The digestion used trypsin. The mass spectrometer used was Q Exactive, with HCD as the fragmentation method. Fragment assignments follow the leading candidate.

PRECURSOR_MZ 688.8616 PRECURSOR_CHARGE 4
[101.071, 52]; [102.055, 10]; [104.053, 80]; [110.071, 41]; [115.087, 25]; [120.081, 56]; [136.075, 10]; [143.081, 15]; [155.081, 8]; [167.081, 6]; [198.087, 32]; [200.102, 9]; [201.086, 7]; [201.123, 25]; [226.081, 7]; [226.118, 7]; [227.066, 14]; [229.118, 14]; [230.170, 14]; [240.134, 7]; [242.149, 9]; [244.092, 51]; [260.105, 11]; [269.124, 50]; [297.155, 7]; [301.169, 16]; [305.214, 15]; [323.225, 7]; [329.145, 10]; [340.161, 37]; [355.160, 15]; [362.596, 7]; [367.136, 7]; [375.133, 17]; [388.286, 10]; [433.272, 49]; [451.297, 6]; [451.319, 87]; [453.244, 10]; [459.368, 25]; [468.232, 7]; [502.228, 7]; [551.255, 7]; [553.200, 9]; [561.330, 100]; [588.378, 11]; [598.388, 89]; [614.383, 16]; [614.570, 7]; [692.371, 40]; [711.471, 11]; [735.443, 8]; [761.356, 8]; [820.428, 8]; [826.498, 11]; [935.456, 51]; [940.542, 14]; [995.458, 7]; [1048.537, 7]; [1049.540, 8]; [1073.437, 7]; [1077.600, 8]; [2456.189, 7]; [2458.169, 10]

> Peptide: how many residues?
The peptide is 18 residues long.

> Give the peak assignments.
451.319 y1; 598.388 y2; 711.471 y3; 826.498 y4; 940.542 y5; 1077.600 y6; 433.272 b1; 561.330 b2; 692.371 b3; 820.428 b4; 935.456 b5; 1048.537 b6; 200.102 internal QA; 201.086 internal AE; 201.123 internal DI-CO; 229.118 internal DI; 242.149 internal IQ; 244.092 internal QD; 260.105 internal QM; 329.145 internal QAE; 367.136 internal HND; 375.133 internal MQD; 101.071 imm(Q); 102.055 imm(E); 104.053 imm(M); 110.071 imm(H); 120.081 imm(F); 305.214 cleaved tag; 1049.540 b6 13C

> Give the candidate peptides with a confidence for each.
(+304.21)-QQMQDIQAEIDAHNDIFK(+304.21)
Estimated confidence: 99%

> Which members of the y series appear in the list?
y1, y2, y3, y4, y5 and y6.

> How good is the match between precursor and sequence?
Calc. m/z 688.8610, error +0.9 ppm.

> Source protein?
Utrophin (UTRN, P46939), residues 2490 to 2507.

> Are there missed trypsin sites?
None were missed.